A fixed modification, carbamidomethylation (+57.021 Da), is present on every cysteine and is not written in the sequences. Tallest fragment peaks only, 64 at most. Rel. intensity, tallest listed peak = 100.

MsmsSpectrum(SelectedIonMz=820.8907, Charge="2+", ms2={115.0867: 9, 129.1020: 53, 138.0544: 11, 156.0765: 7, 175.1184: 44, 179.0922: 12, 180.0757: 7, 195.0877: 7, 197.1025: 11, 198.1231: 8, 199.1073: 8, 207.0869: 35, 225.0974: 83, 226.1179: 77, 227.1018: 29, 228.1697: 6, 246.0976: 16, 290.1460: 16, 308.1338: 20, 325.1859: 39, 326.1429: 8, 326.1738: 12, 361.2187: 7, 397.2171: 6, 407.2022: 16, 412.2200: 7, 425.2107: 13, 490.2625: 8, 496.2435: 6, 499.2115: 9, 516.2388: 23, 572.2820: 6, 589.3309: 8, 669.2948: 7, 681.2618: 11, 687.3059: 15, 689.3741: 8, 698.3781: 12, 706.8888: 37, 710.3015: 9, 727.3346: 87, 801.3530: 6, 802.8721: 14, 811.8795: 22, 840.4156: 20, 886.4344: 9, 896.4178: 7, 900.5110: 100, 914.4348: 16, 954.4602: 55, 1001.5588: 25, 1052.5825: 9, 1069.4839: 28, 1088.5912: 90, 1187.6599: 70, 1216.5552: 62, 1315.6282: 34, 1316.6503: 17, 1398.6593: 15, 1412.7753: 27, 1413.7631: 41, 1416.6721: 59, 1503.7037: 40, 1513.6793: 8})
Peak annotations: y1 at 175.1184, y2 at 290.1460, y4 at 516.2388, y6 at 727.3346, y7 at 840.4156, y8 at 954.4602, y9 at 1069.4839, y10 at 1216.5552, y11 at 1315.6282, y12 at 1416.6721, y13 at 1503.7037, b2 at 225.0974, b3 at 326.1429, b4 at 425.2107, b5 at 572.2820, b6 at 687.3059, b7 at 801.3530, b8 at 914.4348, y4-NH3 at 499.2115, y6-NH3 at 710.3015, y12-H2O at 1398.6593, b2-H2O at 207.0869, b3-H2O at 308.1338, b4-H2O at 407.2022, b6-H2O at 669.2948, b8-H2O at 896.4178, a2 at 197.1025, a4 at 397.2171, a8 at 886.4344, precursor-H2O++ at 811.8795, int. PE-CO at 199.1073, int. PE at 227.1018, int. NLP at 325.1859
Likeliest peptide: HSTVFDNLPNPEDR, very strong
Formula: C70H105N21O25; Calculated monoisotopic mass: 1639.7590 Da; Intensity explained: 54%; Bond coverage: 11 of 13; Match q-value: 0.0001; From protein: Serotransferrin (TF, Q29443); Order taken from the database: P9-N10, P11-E12

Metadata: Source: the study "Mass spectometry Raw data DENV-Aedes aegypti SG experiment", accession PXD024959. The study covers Aedes aegypti and Dengue virus. The protein sample was treated with trypsin for digestion.